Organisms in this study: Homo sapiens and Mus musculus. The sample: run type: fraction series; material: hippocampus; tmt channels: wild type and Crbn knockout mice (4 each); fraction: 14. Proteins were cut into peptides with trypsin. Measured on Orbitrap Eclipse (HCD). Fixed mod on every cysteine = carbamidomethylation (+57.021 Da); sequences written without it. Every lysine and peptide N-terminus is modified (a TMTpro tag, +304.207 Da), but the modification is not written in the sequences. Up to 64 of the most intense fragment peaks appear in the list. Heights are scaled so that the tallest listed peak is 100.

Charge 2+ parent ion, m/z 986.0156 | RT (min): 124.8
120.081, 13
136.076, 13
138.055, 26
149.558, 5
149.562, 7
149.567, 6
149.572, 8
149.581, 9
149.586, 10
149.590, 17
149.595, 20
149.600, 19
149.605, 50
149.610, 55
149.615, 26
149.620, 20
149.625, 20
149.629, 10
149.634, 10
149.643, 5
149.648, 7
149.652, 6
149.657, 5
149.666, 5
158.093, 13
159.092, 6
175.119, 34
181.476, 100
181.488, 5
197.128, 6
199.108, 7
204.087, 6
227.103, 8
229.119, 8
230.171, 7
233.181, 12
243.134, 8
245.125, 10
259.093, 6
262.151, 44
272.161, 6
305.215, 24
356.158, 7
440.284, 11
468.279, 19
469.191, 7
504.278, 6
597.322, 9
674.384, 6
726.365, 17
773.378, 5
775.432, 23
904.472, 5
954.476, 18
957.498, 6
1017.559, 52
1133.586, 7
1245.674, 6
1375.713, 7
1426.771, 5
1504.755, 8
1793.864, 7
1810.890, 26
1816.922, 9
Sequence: YEEIDLETGILESR
Reliability: 99%
PTMs: only the fixed ones
Error: -0.1 ppm
Intensity explained: 33%
Backbone bonds with an ion: 10 of 13
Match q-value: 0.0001
Observed mass: 1970.017 Da
Assigned peaks:
- y1 +R, 175.12
- y2 +S, 262.15
- y4 +LE, 504.28
- y6 +GI, 674.38
- y7 +T, 775.43
- y8 +E, 904.47
- y9 +L, 1017.56
- y11 +ID, 1245.67
- b1 +Y, 468.28
- b2 +E, 597.32
- b3 +E, 726.37
- b5 +ID, 954.48
- y1-NH3, 158.09
- y2-NH3, 245.13
- a1, 440.28
- int TGI, 272.16
- immonium Y, 136.08
- cleaved tag, 305.22